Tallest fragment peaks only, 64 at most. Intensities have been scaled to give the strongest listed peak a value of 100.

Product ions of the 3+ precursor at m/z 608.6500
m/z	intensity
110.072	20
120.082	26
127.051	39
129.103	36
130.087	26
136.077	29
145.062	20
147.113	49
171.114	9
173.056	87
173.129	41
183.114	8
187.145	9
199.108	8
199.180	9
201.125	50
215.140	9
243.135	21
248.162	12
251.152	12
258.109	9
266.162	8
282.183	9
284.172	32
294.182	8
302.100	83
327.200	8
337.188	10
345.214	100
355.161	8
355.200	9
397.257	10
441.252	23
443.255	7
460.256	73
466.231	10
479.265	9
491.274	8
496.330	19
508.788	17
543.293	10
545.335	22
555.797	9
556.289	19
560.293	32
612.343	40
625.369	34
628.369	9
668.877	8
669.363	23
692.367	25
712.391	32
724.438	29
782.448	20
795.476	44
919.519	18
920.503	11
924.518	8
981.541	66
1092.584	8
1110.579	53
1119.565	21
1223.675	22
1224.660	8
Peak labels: 147.113 y(1), 284.172 y(2), 397.257 y(3), 496.330 y(4), 625.369 y(5), 724.438 y(6), 795.476 y(7), 924.518 y(8), 981.541 y(9), 491.274 y(9)^2, 1110.579 y(10), 555.797 y(10)^2, 1223.675 y(11), 612.343 y(11)^2, 668.877 y(12)^2, 712.391 y(13)^2, 173.056 b(2), 302.100 b(3), 129.103 y(1)-18, 130.087 y(1)-17, 266.162 y(2)-18, 145.062 a(2), 171.114 int AV, 173.129 int SL-28, 183.114 int SL-18, 201.125 int SL, 215.140 int LE-28, 243.135 int LE, 251.152 int IH, 258.109 int GEA, 443.255 int SLLE, 479.265 int EVIH, 110.072 imm(H)
Suggested sequence: GDEVSLLEGEAVEVIHK
Estimated confidence: very strong
Modified residues: none
Calculated mass: 1822.9313 Da
Intensity explained: 59%
Bond coverage: 15 of 16
Order not shown by the fragments: G1-D2

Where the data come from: The sample was taken from Homo sapiens. Fragmentation mode: HCD.